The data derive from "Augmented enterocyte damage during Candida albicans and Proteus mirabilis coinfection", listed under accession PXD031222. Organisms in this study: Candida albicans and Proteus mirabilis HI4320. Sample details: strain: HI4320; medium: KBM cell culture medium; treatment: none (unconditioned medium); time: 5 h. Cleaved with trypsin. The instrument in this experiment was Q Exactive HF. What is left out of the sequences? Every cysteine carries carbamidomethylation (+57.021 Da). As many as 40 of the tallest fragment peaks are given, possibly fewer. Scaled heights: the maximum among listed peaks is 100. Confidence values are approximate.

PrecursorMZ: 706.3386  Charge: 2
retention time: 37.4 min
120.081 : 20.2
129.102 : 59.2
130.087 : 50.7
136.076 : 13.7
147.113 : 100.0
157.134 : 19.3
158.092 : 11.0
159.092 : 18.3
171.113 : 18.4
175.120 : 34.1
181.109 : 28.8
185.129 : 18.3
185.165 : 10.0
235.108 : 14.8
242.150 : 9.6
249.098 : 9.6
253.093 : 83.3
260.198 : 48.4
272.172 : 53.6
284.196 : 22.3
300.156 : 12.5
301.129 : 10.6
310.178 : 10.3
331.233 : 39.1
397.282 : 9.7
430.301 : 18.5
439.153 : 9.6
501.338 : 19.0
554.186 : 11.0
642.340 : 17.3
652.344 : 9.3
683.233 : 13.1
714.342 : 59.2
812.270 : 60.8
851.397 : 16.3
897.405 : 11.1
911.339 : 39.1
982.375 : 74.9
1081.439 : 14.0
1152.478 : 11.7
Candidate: HDGEDEEVAVALK
P(correct): 0.99
Other contenders: n/a
Mass error: -0.0 ppm
Protein: Glycine--tRNA ligase beta subunit (glyS, B4EZ95)
Residues: 419-431
Protein's organism: Proteus mirabilis
Precursor neutral mass: 1410.663 Da
Order not fixed by the main ion series: H1-D2, G3-E4
Peak assignments:
120.081 : 20.2 <?>
129.102 : 59.2 <y1-H2O>
130.087 : 50.7 <y1-NH3>
136.076 : 13.7 <?>
147.113 : 100.0 <y1>
157.134 : 19.3 <internal AL-CO>
158.092 : 11.0 <?>
159.092 : 18.3 <?>
171.113 : 18.4 <internal VA>
175.120 : 34.1 <?>
181.109 : 28.8 <?>
185.129 : 18.3 <internal AL>
185.165 : 10.0 <?>
235.108 : 14.8 <?>
242.150 : 9.6 <internal AVA>
249.098 : 9.6 <?>
253.093 : 83.3 <b2>
260.198 : 48.4 <y2>
272.172 : 53.6 <?>
284.196 : 22.3 <internal VAL>
300.156 : 12.5 <internal EVA>
301.129 : 10.6 <?>
310.178 : 10.3 <?>
331.233 : 39.1 <y3>
397.282 : 9.7 <?>
430.301 : 18.5 <y4>
439.153 : 9.6 <b4>
501.338 : 19.0 <y5>
554.186 : 11.0 <b5>
642.340 : 17.3 <?>
652.344 : 9.3 <?>
683.233 : 13.1 <b6>
714.342 : 59.2 <?>
812.270 : 60.8 <b7>
851.397 : 16.3 <?>
897.405 : 11.1 <?>
911.339 : 39.1 <b8>
982.375 : 74.9 <b9>
1081.439 : 14.0 <b10>
1152.478 : 11.7 <b11>